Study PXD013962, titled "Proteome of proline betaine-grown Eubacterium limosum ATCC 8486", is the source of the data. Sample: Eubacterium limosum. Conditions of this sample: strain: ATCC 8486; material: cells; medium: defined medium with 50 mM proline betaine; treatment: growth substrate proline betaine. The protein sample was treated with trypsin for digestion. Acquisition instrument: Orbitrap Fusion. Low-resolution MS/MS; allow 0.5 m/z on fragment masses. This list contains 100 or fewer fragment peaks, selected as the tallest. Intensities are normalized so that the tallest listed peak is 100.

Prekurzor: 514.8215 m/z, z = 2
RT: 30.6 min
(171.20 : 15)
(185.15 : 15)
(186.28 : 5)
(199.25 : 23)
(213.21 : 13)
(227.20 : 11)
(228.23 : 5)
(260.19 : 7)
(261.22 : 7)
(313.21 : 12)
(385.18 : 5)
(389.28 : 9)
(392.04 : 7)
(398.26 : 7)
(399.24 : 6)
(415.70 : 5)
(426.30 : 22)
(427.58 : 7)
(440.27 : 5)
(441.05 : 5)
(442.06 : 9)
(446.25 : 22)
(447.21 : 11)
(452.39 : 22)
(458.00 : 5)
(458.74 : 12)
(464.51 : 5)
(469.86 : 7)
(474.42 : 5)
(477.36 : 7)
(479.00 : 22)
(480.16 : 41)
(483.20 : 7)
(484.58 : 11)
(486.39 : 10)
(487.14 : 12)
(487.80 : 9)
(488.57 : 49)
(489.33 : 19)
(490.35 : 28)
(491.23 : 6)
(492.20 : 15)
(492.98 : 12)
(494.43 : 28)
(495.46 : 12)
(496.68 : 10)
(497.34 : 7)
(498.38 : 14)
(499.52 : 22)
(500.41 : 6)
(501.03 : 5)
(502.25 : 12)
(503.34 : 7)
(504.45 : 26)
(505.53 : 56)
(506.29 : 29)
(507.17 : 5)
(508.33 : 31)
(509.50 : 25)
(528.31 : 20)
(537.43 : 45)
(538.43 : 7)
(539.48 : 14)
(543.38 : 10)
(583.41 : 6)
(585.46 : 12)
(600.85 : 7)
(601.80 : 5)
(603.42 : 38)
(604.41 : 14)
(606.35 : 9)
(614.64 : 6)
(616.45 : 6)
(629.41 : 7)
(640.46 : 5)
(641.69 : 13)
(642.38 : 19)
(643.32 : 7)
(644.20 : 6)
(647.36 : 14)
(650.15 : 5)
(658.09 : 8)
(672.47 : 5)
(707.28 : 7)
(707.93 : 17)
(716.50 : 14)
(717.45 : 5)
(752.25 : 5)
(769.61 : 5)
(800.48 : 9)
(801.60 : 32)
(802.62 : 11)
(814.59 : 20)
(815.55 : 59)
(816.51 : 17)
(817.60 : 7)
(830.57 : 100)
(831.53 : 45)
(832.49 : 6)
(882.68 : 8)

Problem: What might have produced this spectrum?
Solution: VVNILTELK
Confidence in the match: high, 99%

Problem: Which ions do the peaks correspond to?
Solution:
* 171.20 = a2
* 199.25 = b2
* 260.19 = y2
* 313.21 = b3
* 389.28 = y3
* 426.30 = b4
* 490.35 = y4
* 491.23 = y4 M+1
* 505.53 = p-H2O(2+)
* 539.48 = b5
* 603.42 = y5
* 604.41 = y5 M+1
* 640.46 = b6
* 716.50 = y6
* 717.45 = y6 M+1
* 769.61 = b7
* 830.57 = y7
* 831.53 = y7 M+1
* 882.68 = b8

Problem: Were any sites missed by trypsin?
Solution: None present.

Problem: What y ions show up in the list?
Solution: y2, y3, y4, y5, y6 and y7.

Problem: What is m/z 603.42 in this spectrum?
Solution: Peak at m/z 603.42, assigned y5: the last 5 residues (LTELK), charge 1+.